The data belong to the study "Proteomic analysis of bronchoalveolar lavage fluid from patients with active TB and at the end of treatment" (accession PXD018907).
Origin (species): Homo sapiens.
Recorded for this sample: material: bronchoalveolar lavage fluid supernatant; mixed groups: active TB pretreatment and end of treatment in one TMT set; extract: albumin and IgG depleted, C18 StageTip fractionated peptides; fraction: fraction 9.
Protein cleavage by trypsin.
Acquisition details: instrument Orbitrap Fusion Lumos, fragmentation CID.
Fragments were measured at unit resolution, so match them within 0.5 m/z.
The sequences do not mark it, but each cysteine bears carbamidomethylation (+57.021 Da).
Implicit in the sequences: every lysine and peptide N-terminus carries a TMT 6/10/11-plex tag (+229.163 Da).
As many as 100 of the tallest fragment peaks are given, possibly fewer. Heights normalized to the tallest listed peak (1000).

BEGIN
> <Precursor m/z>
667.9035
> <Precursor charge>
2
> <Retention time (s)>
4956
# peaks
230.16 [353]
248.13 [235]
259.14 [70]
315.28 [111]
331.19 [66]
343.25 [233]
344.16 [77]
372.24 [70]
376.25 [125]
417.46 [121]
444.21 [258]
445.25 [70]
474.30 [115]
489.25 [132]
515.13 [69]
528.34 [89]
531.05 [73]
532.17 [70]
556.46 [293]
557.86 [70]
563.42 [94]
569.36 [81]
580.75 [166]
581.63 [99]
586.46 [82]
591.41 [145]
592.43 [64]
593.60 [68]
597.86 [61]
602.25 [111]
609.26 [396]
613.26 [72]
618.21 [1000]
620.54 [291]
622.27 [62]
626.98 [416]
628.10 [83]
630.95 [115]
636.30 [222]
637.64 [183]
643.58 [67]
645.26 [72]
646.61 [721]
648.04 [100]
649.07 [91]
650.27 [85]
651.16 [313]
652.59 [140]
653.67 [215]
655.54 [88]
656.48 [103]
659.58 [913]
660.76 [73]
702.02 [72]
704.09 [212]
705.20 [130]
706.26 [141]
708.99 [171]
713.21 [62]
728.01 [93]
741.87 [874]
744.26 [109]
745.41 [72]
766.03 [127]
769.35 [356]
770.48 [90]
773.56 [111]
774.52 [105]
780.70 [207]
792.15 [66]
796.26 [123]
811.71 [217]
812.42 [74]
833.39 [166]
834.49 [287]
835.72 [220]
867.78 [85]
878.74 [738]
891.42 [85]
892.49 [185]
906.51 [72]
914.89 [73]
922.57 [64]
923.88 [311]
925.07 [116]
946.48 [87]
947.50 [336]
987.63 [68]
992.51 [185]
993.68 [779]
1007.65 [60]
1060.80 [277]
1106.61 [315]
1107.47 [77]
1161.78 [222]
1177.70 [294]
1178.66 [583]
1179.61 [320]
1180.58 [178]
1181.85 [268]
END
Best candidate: LTFNQLLTR
Posterior probability: 90%
Mods: only the fixed ones
Molecular formula: C58[13C]4H104N15[15N]O16
Calculated monoisotopic mass: 1333.7921 Da
Mass error: +0.3 ppm
Neutral mass: 1333.792 Da
Residues whose order the peaks leave open: N4-Q5, L7-R9
Explained peaks: y6+ 744.26, y7+ 891.42, y8+ 992.51, b1+ 343.25, b2+ 444.21, b3+ 591.41, b5+ 833.39, b6+ 946.48, y2-NH3+ 259.14, y3-NH3+ 372.24, y5-NH3+ 613.26, a1+ 315.28, a3+ 563.42, b2+ M+1 445.25, b3+ M+1 592.43